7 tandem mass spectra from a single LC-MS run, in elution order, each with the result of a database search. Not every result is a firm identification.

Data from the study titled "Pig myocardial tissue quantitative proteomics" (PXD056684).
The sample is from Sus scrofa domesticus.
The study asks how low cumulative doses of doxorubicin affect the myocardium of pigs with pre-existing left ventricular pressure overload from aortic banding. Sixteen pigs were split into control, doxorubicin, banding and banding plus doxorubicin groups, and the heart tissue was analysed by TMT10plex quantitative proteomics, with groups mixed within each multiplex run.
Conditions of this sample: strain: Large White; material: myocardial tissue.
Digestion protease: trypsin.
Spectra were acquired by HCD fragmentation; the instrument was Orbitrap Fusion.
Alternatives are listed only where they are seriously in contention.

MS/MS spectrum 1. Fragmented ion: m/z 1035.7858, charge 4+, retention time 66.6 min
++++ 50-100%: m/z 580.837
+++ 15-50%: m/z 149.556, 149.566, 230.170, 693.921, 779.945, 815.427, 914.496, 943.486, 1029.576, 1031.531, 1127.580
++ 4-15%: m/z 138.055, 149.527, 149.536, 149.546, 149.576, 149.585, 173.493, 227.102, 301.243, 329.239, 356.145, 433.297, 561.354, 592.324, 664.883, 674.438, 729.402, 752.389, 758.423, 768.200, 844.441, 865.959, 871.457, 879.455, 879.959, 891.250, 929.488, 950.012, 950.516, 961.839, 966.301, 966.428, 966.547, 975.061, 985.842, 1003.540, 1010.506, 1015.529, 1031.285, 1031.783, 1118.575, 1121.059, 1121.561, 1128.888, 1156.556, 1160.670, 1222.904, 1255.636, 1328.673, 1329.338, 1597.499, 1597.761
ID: [TMT6plex]-VSQGSK[TMT6plex]DPAEGDGAQPEEAPGDGDK[TMT6plex]PEEIQGK[TMT6plex] at M+1
Match confidence: 99%
Modifications: a TMT 6/10/11-plex tag on the N-terminus, a TMT 6/10/11-plex tag on K6, a TMT 6/10/11-plex tag on K25 and a TMT 6/10/11-plex tag on K32
Calculated mass: 4138.1114 Da
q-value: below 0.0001
Ions assigned: 227.102 -> internal PE, 230.170 -> intact tag, 301.243 -> a1, 329.239 -> b1, 356.145 -> internal PEE, 433.297 -> y2, 561.354 -> y3, 580.837 -> b7++, 664.883 -> b9++, 674.438 -> y4, 693.921 -> y8++, 729.402 -> b10++, 779.945 -> y10++, 815.427 -> b12++, 865.959 -> y12++, 879.455 -> b14++, 879.959 -> b14++ iso1, 914.496 -> y13++, 943.486 -> b15++, 950.012 -> y14++, 950.516 -> y14++ iso1, 1029.576 -> y7, 1031.285 -> parent-NH3++++, 1031.531 -> parent-NH3++++ iso1, 1031.783 -> parent-NH3++++ iso2, 1118.575 -> y17-H2O++, 1121.059 -> b18++, 1121.561 -> b18++ iso1, 1127.580 -> y17++, 1160.670 -> b7, 1255.636 -> y20++

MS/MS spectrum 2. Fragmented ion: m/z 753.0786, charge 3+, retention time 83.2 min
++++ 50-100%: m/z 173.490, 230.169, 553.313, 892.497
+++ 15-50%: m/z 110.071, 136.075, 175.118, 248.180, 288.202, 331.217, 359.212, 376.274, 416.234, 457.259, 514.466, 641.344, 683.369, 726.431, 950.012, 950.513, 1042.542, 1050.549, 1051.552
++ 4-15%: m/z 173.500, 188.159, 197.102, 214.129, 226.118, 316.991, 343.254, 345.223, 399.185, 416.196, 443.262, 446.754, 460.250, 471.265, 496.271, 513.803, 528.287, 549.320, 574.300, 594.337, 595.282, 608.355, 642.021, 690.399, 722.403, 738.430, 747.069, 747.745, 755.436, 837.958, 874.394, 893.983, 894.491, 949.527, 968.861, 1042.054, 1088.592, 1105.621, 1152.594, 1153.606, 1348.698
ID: [TMT6plex]-EGPAGLP[Oxidation]GIDGRPGPIGPAGAR
Match confidence: 35%
Ions assigned: 175.118 -> y1, 226.118 -> internal GPA, 230.169 -> intact tag, 331.217 -> a1, 359.212 -> b1, 399.185 -> internal P[Oxidation]GID, 416.234 -> b2, 446.754 -> y10++, 471.265 -> y5, 528.287 -> y6, 553.313 -> y12++, 641.344 -> b5, 683.369 -> b12++, 738.430 -> y8, 747.069 -> parent-H2O+++, 892.497 -> y10, 893.983 -> b17++, 894.491 -> b17++ iso1, 950.012 -> y21++, 950.513 -> y21++ iso1, 1042.054 -> b21++, 1088.592 -> y12-NH3, 1105.621 -> y12, 1348.698 -> b12-NH3

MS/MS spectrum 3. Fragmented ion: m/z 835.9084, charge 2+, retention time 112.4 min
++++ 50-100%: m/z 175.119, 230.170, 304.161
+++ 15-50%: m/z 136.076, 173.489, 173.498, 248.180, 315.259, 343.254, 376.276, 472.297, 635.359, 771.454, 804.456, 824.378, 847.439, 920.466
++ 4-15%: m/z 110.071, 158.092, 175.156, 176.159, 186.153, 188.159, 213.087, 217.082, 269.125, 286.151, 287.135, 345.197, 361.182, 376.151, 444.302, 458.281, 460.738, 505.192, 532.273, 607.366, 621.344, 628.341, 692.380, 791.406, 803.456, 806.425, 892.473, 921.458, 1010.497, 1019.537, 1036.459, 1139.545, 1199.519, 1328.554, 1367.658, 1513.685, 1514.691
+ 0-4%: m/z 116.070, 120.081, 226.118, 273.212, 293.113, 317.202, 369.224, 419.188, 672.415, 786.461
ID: [TMT6plex]-LEYPDYELDER
Match confidence: 99%
Modifications: a TMT 6/10/11-plex tag on the N-terminus
Calculated mass: 1669.8038 Da
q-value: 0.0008
Ions assigned: 136.076 -> Imm-Y, 158.092 -> y1-NH3, 175.119 -> y1, 213.087 -> internal PD, 230.170 -> intact tag, 286.151 -> y2-H2O, 287.135 -> y2-NH3, 293.113 -> internal EY, 304.161 -> y2, 315.259 -> a1, 343.254 -> b1, 376.151 -> internal YPD, 419.188 -> y3, 444.302 -> a2, 472.297 -> b2, 505.192 -> internal EYPD, 532.273 -> y4, 607.366 -> a3, 635.359 -> b3, 824.378 -> y6, 847.439 -> b5, 1010.497 -> b6, 1036.459 -> y8, 1139.545 -> b7, 1199.519 -> y9, 1328.554 -> y10, 1367.658 -> b9

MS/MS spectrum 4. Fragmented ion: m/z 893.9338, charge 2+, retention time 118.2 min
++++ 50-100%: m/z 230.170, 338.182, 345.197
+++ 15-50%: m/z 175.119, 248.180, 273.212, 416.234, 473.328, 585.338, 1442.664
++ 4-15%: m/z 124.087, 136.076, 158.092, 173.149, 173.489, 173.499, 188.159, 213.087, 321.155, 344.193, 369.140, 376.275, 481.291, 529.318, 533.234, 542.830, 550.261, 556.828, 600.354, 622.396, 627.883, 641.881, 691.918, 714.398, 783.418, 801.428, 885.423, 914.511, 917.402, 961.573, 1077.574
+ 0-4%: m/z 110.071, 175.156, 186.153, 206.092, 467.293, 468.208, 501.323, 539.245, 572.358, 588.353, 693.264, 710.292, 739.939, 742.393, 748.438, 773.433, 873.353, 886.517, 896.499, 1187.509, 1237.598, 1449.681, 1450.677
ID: [TMT6plex]-N[Deamidated]ALANSLYC[Carbamidomethyl]PDYR
Match confidence: 99%
Modifications: a TMT 6/10/11-plex tag on the N-terminus, deamidation on N1 and carbamidomethylation on C9
Calculated mass: 1785.8559 Da
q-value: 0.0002
Ions assigned: 136.076 -> Imm-Y, 158.092 -> y1-NH3, 175.119 -> y1, 213.087 -> internal PD, 230.170 -> intact tag, 321.155 -> y2-NH3, 338.182 -> y2, 345.197 -> b1, 416.234 -> b2, 501.323 -> a3, 529.318 -> b3, 533.234 -> y4-NH3, 550.261 -> y4, 572.358 -> a4, 600.354 -> b4, 693.264 -> y5-NH3, 710.292 -> y5, 714.398 -> b5, 773.433 -> a6, 783.418 -> b6-H2O, 801.428 -> b6, 873.353 -> y6, 885.423 -> parent-NH3++, 886.517 -> a7, 896.499 -> b7-H2O, 914.511 -> b7, 1077.574 -> b8, 1187.509 -> y9, 1237.598 -> b9, 1442.664 -> y12, 1449.681 -> b11, 1450.677 -> b11 iso1

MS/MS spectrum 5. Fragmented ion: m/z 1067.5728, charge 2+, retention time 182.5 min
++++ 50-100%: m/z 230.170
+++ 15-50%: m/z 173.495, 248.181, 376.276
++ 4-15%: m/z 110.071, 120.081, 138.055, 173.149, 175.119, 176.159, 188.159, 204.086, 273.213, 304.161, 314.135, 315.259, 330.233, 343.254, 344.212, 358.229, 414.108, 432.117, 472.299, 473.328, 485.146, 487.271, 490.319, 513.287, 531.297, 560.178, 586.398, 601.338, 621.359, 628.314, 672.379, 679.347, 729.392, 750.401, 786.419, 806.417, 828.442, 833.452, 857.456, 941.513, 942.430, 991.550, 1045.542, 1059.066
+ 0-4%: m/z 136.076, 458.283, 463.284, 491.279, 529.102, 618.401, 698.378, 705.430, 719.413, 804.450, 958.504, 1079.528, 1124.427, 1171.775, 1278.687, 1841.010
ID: [TMT6plex]-QENLNLIC[Carbamidomethyl]IPTSFQAR at M+1
Match confidence: 80%
Ions assigned: 120.081 -> Imm-F, 175.119 -> y1, 230.170 -> intact tag, 330.233 -> a1, 358.229 -> b1, 487.271 -> b2, 806.417 -> y7, 828.442 -> b5, 1079.528 -> y9

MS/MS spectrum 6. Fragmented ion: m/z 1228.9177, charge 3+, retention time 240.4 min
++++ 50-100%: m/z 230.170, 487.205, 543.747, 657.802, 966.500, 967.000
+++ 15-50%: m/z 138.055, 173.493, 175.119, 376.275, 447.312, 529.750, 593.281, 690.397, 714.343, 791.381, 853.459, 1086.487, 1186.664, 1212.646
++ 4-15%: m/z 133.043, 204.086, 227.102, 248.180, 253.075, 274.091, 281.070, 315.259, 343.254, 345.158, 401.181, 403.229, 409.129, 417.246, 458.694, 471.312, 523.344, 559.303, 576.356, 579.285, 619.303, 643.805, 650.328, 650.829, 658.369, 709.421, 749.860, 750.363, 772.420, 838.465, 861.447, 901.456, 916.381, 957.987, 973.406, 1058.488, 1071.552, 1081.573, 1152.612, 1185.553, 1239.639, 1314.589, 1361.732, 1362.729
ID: [TMT6plex]-C[Carbamidomethyl]HQ[Ammonia-loss]YDGLVELATIC[Carbamidomethyl]ALC[Carbamidomethyl]NDSALDYNEAK[TMT6plex]
Match confidence: 70%
Ions assigned: 133.043 -> Imm-C(cam), 230.170 -> intact tag, 345.158 -> internal IC[Carbamidomethyl]A, 376.275 -> y1, 401.181 -> b4++, 447.312 -> y2, 458.694 -> b5++, 487.205 -> b6++, 543.747 -> b7++, 576.356 -> y3, 593.281 -> b8++, 657.802 -> b9++, 690.397 -> y4, 714.343 -> b10++, 749.860 -> b11++, 750.363 -> b11++ iso1, 791.381 -> b12-H2O++, 853.459 -> y5, 916.381 -> b5, 973.406 -> b6, 1058.488 -> a7, 1081.573 -> y7, 1086.487 -> b7, 1152.612 -> y8, 1185.553 -> b8, 1239.639 -> y9, 1314.589 -> b9

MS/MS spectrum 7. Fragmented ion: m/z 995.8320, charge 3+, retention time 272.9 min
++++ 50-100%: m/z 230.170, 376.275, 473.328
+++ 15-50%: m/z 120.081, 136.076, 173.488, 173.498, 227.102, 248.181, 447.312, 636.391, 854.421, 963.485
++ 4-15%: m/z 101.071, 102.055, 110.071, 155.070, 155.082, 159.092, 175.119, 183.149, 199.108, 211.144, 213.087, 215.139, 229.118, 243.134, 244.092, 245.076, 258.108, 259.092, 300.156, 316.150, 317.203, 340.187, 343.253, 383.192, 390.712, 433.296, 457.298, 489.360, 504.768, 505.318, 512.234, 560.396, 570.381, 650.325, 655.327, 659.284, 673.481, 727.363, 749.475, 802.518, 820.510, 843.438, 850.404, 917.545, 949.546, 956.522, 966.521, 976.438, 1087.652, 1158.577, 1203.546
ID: [TMT6plex]-FYDAQFSDLYVGTNGIISTQDFPR at M+2
Match confidence: 65%
Ions assigned: 101.071 -> Imm-Q, 120.081 -> Imm-F, 136.076 -> Imm-Y, 175.119 -> y1, 230.170 -> intact tag, 655.327 -> b3, 850.404 -> y7, 854.421 -> b5, 963.485 -> y8, 1203.546 -> b8